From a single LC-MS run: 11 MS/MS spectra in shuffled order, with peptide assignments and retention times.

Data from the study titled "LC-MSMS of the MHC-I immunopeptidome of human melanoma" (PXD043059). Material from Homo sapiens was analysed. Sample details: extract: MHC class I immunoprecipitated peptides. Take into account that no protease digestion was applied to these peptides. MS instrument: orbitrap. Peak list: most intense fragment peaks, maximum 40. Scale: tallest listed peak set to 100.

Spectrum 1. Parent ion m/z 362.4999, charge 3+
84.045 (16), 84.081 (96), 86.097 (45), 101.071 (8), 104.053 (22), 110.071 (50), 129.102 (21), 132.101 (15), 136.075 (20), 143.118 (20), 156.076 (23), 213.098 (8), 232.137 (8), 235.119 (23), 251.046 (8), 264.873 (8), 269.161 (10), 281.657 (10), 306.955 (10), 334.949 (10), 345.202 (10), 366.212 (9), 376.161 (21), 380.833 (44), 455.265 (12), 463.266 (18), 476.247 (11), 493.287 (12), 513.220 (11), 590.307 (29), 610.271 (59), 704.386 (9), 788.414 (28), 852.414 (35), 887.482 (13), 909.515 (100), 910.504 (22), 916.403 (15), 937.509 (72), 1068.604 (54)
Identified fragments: y1 +H = 156.076; y2 +G = 213.098; y3 +Y = 376.161; y4 +H = 513.220; y5 +P = 610.271; imm(E-H2O) = 84.045; imm(K-NH3) = 84.081; imm(M) = 104.053; imm(H) = 110.071; imm(Y) = 136.075
Top candidate: KMSEPHYGH
Certainty: 99%
tR = 24.2 min

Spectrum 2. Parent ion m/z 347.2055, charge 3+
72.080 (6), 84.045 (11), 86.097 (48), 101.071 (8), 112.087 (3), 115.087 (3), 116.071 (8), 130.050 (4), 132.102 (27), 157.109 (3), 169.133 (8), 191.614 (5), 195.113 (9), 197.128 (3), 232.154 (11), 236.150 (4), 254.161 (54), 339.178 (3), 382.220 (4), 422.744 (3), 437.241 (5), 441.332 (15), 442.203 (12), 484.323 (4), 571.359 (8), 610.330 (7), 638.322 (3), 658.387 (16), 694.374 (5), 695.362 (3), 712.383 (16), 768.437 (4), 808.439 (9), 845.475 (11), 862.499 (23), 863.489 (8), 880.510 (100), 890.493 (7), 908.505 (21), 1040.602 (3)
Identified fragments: y1 +L = 132.102; y4 +RPV = 484.323; y5 +S = 571.359; y6 +S = 658.387; b2 +RP = 254.161; b3 +Q = 382.220; b3²⁺ = 191.614; b6 +SSR = 712.383; b8 +PV = 908.505; y7-H2O = 768.437; b2-H2O = 236.150; b6-H2O = 694.374; b6-NH3 = 695.362; b8-H2O = 890.493; a8 = 880.510; internal PV-CO = 169.133; internal PV = 197.128; imm(V) = 72.080; imm(Q-NH3) = 84.045; imm(L/I) = 86.097; imm(Q) = 101.071; imm(R-NH3) = 112.087
Top candidate: RPQSSRPVL
Certainty: 99%
tR = 33.8 min

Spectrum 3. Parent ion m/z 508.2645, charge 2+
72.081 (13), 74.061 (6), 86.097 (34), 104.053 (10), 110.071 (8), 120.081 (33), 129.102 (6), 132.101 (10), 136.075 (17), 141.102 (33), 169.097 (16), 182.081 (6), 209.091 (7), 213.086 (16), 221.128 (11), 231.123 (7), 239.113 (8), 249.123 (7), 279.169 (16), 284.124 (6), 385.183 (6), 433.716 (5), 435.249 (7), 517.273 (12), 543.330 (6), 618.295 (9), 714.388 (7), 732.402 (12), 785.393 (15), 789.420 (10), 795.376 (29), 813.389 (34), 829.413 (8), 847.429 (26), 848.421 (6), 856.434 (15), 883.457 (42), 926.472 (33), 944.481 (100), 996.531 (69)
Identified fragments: y1 +L = 132.101; y2 +F = 279.169; y4 +HT = 517.273; y6 +SK = 732.402; y7 +D = 847.429; y8 +P = 944.481; b2 +AP = 169.097; b3 +D = 284.124; y6-H2O = 714.388; y7-H2O = 829.413; y8-H2O = 926.472; b6-H2O = 618.295; a2 = 141.102; internal PD = 213.086; internal TF-CO = 221.128; internal HT = 239.113; internal TF = 249.123; imm(T) = 74.061; imm(L/I) = 86.097; imm(H) = 110.071; imm(F) = 120.081
Top candidate: APDSKHTFL
Certainty: 99%
tR = 47.2 min

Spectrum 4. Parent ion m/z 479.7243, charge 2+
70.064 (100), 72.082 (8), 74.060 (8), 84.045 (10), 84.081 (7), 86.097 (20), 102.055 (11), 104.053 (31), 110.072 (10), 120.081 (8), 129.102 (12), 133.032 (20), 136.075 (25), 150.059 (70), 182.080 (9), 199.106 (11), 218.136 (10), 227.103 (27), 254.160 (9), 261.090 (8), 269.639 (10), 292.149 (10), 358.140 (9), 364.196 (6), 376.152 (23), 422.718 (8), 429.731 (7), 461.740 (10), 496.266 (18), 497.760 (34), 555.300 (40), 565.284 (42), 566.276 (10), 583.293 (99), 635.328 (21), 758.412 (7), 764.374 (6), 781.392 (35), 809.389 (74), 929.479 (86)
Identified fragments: y1 +M = 150.059; y3 +PE = 376.152; b2 +RP = 254.160; b5 +GAN = 496.266; b6 +S = 583.293; b6²⁺ = 292.149; b8 +PE = 809.389; y2-H2O = 261.090; y3-H2O = 358.140; b6-H2O = 565.284; a6 = 555.300; a8 = 781.392; internal PE-CO = 199.106; internal PE = 227.103; imm(P) = 70.064; imm(E-H2O) = 84.045; imm(E) = 102.055; imm(M) = 104.053
Top candidate: RPGANSPEM
Certainty: 99%
tR = 31.4 min

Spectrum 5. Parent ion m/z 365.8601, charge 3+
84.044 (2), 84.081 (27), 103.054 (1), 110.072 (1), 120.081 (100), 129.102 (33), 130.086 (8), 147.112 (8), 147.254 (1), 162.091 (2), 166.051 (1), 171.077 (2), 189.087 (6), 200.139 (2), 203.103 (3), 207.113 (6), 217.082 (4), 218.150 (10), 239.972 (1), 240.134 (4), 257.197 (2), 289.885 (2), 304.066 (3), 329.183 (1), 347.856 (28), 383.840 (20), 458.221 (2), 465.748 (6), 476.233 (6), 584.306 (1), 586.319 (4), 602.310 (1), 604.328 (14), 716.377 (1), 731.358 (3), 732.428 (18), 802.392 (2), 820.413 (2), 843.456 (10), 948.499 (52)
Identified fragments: y1 +K = 147.112; y2 +A = 218.150; y4 +EE = 476.233; y5 +K = 604.328; y6 +K = 732.428; y8 +SE = 948.499; y1-H2O = 129.102; y1-NH3 = 130.086; y2-H2O = 200.139; y3-H2O = 329.183; y4-H2O = 458.221; y5-H2O = 586.319; y7-H2O = 843.456; y8-H2O²⁺ = 465.748; a2 = 207.113; internal SE-CO = 189.087; internal SE = 217.082; internal KK = 257.197; imm(E-H2O) = 84.044; imm(K-NH3) = 84.081; imm(F) = 120.081
Top candidate: FSEKKEEAK
Certainty: 99%
tR = 14.1 min

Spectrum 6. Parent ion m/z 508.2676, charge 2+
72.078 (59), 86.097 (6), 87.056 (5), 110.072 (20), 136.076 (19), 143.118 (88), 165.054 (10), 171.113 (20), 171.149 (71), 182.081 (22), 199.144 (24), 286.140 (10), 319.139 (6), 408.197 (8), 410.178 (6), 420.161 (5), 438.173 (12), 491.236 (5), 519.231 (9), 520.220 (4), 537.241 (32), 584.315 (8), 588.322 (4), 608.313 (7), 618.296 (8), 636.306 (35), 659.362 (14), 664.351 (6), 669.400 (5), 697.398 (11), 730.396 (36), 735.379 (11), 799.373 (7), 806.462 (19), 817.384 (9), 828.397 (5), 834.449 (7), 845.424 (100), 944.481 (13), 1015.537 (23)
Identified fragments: y1 +Y = 182.081; y2 +H = 319.139; y4 +RL = 588.322; y5 +A = 659.362; y6 +A = 730.396; y7 +D = 845.424; y8 +V = 944.481; b2 +AV = 171.113; b3 +D = 286.140; b6 +AAR = 584.315; b7 +L = 697.398; b8 +H = 834.449; y7-NH3 = 828.397; a2 = 143.118; a7 = 669.400; a8 = 806.462; precursor = 1015.537; imm(L/I) = 86.097; imm(H) = 110.072; imm(Y) = 136.076
Top candidate: AVDAARLHY
Certainty: 99%
tR = 46.3 min

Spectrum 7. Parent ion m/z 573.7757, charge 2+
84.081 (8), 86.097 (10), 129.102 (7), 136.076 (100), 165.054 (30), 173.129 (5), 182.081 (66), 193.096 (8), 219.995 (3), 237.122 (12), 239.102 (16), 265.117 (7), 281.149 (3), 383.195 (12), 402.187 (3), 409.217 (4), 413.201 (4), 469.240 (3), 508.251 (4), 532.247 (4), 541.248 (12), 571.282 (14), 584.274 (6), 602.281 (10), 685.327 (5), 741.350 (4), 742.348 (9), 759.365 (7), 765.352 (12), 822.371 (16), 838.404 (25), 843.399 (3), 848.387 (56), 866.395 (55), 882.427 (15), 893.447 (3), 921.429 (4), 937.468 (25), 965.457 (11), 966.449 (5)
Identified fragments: y1 +Y = 182.081; y2 +V = 281.149; y7 = 882.427; b2 +YT = 265.117; b4 +SR = 508.251; b6 +EQ = 765.352; b7 +T = 866.395; b8 +V = 965.457; y8-NH3 = 966.449; b7-H2O = 848.387; a2 = 237.122; a7 = 838.404; a8 = 937.468; imm(Y) = 136.076
Top candidate: YTSREQTVY
Certainty: 99%
tR = 37.5 min

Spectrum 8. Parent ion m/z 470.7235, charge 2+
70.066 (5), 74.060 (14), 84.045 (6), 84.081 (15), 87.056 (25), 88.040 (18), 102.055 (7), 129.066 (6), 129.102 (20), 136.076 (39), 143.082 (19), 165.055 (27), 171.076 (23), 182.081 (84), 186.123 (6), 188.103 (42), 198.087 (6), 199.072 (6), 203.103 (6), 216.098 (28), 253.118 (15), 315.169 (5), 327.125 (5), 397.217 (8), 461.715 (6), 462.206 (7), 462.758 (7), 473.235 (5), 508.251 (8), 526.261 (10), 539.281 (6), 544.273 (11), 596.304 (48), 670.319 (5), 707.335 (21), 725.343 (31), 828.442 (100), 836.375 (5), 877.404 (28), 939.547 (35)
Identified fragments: y1 +Y = 182.081; y2 +A = 253.118; y5 +KGT = 539.281; y6 +G = 596.304; y7 +E = 725.343; b2 +NT = 216.098; y7-H2O = 707.335; b2-H2O = 198.087; b2-NH3 = 199.072; b7-H2O = 670.319; a1 = 87.056; a2 = 188.103; precursor-H2O²⁺ = 461.715; precursor-NH3²⁺ = 462.206; internal GK = 186.123; internal EGK = 315.169; imm(T) = 74.060; imm(E-H2O) = 84.045; imm(K-NH3) = 84.081; imm(E) = 102.055; imm(Y) = 136.076
Top candidate: NTEGKGTAY
Certainty: 99%
tR = 20.8 min

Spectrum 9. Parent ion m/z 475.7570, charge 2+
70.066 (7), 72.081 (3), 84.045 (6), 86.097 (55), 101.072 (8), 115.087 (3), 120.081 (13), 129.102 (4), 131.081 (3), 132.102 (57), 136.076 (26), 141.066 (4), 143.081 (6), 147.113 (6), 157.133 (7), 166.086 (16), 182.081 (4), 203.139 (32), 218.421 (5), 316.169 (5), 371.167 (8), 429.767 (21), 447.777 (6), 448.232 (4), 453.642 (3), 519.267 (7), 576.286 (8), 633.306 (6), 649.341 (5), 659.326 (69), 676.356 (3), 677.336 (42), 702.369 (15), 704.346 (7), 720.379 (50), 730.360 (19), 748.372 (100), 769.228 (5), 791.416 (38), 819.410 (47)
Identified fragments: y1 +L = 132.102; y2 +A = 203.139; b3 +RQY = 448.232; b4 +A = 519.267; b5 +G = 576.286; b6 +T = 677.336; b7 +A = 748.372; b8 +A = 819.410; b6-H2O = 659.326; b7-H2O = 730.360; a6 = 649.341; a7 = 720.379; a8 = 791.416; internal AA-CO = 115.087; internal AA = 143.081; imm(Q-NH3) = 84.045; imm(L/I) = 86.097; imm(Q) = 101.072; imm(Y) = 136.076
Top candidate: RQYAGTAAL
Certainty: 99%
tR = 45.0 min

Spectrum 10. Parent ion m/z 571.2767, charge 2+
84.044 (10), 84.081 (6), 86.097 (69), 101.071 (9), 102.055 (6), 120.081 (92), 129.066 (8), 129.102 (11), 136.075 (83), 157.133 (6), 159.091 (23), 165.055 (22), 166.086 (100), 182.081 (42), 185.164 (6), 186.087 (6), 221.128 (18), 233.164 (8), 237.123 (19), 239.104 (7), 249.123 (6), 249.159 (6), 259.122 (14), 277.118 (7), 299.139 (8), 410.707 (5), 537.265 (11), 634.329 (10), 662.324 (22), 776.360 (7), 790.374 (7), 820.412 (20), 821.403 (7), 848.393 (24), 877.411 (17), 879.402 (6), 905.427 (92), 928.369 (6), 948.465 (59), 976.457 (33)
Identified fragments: y1 +F = 166.086; y2 +A = 237.123; y8 = 879.402; b6 = 662.324; b7 +W = 848.393; b8 +G = 905.427; b9 +A = 976.457; a6 = 634.329; a7 = 820.412; a9 = 948.465; internal GA-CO = 101.071; internal GA = 129.066; imm(F) = 120.081; imm(Y) = 136.075; imm(W) = 159.091
Top candidate: VYRDGAWGAF
Certainty: 99%
tR = 75.0 min

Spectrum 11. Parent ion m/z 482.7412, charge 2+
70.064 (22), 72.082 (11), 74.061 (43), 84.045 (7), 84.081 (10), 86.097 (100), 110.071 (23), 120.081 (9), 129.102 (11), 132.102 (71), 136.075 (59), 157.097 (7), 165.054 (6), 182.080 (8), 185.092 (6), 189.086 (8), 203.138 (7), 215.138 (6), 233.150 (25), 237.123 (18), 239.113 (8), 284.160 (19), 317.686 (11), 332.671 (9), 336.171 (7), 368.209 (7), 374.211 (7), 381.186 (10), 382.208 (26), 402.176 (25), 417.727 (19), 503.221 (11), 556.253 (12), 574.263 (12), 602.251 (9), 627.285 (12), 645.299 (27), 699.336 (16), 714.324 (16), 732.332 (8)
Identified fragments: y1 +L = 132.102; y2 +T = 233.150; b3 +TYH = 402.176; b4 +T = 503.221; b5 +A = 574.263; b6 +A = 645.299; b7 +S = 732.332; y2-H2O = 215.138; b5-H2O = 556.253; b6-H2O = 627.285; b7-H2O = 714.324; a1 = 74.061; a2 = 237.123; internal ST = 189.086; internal HT = 239.113; internal HTAA = 381.186; imm(L/I) = 86.097; imm(H) = 110.071; imm(Y) = 136.075
Top candidate: TYHTAASTL
Certainty: 99%
tR = 41.6 min